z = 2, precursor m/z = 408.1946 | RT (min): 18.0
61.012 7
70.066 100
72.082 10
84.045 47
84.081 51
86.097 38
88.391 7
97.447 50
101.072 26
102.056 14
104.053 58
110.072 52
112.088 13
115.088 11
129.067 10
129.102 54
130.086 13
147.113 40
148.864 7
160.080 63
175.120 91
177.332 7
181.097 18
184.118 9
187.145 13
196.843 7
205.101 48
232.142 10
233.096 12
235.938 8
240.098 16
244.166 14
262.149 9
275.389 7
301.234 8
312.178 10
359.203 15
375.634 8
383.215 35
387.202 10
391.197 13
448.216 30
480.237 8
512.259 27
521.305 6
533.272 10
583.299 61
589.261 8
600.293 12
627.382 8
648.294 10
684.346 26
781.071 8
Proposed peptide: MTAEAHR (prob. 0.99)
Calculated monoisotopic mass: 814.3756 Da
Error: -1.1 ppm
Intensity explained: 40%
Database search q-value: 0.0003
Species: Mus musculus
Residues whose order the peaks leave open: none
Labelled peaks:
61.012 7 n/a
70.066 100 n/a
72.082 10 n/a
84.045 47 immonium E-H2O
84.081 51 n/a
86.097 38 n/a
88.391 7 n/a
97.447 50 n/a
101.072 26 n/a
102.056 14 immonium E
104.053 58 immonium M
110.072 52 immonium H
112.088 13 immonium R-NH3
115.088 11 n/a
129.067 10 n/a
129.102 54 n/a
130.086 13 n/a
147.113 40 n/a
148.864 7 n/a
160.080 63 n/a
175.120 91 y1
177.332 7 n/a
181.097 18 n/a
184.118 9 n/a
187.145 13 n/a
196.843 7 n/a
205.101 48 a2
232.142 10 n/a
233.096 12 b2
235.938 8 n/a
240.098 16 n/a
244.166 14 n/a
262.149 9 n/a
275.389 7 n/a
301.234 8 n/a
312.178 10 y2
359.203 15 n/a
375.634 8 n/a
383.215 35 y3
387.202 10 n/a
391.197 13 n/a
448.216 30 n/a
480.237 8 n/a
512.259 27 y4
521.305 6 n/a
533.272 10 n/a
583.299 61 y5
589.261 8 n/a
600.293 12 n/a
627.382 8 n/a
648.294 10 n/a
684.346 26 y6
781.071 8 n/a

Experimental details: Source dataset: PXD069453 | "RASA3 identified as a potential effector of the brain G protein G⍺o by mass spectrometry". Species sampled: Mus musculus. Recorded for this sample: material: whole brain lysate immunoprecipitate; treatment: control IgG IP; extract: gel plug in-gel tryptic digest. Proteins were subjected to digestion with trypsin. For these measurements the instrument was Q Exactive Plus and fragmentation was done by HCD.